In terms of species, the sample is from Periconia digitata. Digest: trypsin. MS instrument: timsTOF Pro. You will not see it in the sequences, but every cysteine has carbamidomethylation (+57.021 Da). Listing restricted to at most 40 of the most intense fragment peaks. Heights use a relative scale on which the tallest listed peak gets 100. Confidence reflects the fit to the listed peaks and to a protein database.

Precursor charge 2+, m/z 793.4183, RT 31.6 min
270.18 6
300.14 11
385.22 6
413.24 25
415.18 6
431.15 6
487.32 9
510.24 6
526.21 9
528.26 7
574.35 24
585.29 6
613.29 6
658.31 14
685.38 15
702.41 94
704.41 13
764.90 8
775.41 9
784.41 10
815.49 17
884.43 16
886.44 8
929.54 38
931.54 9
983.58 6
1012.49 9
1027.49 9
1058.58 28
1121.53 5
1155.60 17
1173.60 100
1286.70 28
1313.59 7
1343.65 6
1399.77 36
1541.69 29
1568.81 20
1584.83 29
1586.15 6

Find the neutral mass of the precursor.
1584.822 Da, from (m/z − 1.00728) × 2.

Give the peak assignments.
y4+ 487.32
y5+ 574.35
y6+ 702.41
y7+ 815.49
y8+ 929.54
y9+ 1058.58
y10+ 1173.60
y11+ 1286.70
y12+ 1399.77
y13++ 764.90
b4+ 413.24
b5+ 528.26
b8+ 884.43
b9+ 1012.49
y6-NH3+ 685.38
y10-H2O+ 1155.60
prec-H2O++ 784.41

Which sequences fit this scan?
GELIDENIQSNILK, probability 99%

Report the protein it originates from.
Phospholipid:diacylglycerol acyltransferase (PDIGIT_LOCUS8227, A0A9W4XNQ3), residues 603 to 616.

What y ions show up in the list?
y4, y5, y6, y7, y8, y9, y10, y11, y12 and y13.

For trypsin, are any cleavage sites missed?
Missed sites: 0.

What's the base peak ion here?
Ion: y10+. m/z: 1173.60. Corresponds to the last 10 residues (DENIQSNILK), charge 1+.